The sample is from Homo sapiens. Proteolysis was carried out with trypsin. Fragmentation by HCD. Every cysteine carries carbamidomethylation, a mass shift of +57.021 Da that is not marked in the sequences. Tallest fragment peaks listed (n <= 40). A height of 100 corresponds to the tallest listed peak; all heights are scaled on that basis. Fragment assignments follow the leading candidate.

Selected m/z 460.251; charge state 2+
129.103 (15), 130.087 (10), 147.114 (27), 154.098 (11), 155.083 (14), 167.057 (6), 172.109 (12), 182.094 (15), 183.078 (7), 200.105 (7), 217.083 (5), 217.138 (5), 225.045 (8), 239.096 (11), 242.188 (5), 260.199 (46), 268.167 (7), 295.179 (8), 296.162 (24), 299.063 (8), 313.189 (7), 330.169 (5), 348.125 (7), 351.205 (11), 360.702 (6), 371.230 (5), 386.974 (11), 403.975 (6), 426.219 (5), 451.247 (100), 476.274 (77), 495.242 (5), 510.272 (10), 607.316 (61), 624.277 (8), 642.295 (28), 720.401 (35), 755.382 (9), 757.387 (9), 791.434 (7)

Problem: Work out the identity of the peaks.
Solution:
y1-H2O+: 129.103
y1-NH3+: 130.087
y1+: 147.114
a2+: 172.109
b2-H2O+: 182.094
b2-NH3+: 183.078
b2+: 200.105
internal-SE: 217.083
y2-H2O+: 242.188
y2+: 260.199
b3-H2O+: 295.179
b3-NH3+: 296.162
b3+: 313.189
internal-SEL: 330.169
internal-MSE: 348.125
y6++: 360.702
y3-H2O+: 371.230
b4-H2O+: 426.219
precursor-H2O++: 451.247
y4+: 476.274
y5+: 607.316
b6-H2O+: 642.295
y6+: 720.401
b7-H2O+: 755.382
y7+: 791.434

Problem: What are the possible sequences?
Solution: QALMSELK, 0.99

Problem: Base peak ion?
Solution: The identity of the m/z 451.247 peak is precursor-H2O++: the whole peptide after loss of water.

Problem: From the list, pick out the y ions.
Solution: y1, y2, y4, y5, y6 and y7.